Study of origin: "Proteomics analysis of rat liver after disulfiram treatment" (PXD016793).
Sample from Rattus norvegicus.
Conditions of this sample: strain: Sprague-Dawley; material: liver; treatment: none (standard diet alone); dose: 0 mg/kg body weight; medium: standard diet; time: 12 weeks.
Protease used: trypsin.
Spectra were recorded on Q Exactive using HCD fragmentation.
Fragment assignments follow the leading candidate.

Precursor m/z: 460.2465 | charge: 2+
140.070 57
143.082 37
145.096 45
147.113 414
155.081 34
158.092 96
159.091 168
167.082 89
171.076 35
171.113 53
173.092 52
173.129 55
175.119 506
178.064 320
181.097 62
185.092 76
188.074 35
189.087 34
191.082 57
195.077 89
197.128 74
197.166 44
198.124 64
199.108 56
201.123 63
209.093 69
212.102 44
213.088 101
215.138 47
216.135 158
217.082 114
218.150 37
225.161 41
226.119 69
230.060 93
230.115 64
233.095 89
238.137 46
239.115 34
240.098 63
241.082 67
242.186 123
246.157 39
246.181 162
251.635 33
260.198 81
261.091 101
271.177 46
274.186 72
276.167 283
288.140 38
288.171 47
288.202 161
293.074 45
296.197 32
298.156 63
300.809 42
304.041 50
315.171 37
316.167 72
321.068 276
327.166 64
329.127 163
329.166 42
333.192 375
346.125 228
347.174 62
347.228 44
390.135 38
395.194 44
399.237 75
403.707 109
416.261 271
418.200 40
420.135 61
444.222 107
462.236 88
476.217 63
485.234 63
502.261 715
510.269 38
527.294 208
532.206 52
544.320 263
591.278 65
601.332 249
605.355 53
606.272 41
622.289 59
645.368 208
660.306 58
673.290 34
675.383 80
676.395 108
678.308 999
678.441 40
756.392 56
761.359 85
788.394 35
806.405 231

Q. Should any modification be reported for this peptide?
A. None to report.

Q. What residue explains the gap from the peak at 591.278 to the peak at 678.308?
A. The step is 87.030; serine (S) has residue mass 87.032 and matches it.

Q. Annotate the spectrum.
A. y5 678.31, y1 147.11, y2 333.19, y6 806.41, internal SEE 346.13, immonium W 159.09, b2 242.19, y6++ 403.71, y3-H2O 444.22, y3 462.24, y2-NH3 316.17, y4 591.28, y5-H2O 660.31, internal SEEW 532.21, y6-NH3++ 395.19, b2-NH3 225.16, y6-H2O 788.39

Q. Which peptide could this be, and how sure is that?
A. LKSEEWK
Assignment confidence: high
Alternative assignments: none close
Probable second peptide in the scan: C[Carbamidomethyl]C[Carbamidomethyl]VPETR (2+, m/z 461.20): y1 175.12, y2 276.17, b2 321.07, b3 420.14, y4 502.26, y5 601.33, y6 761.36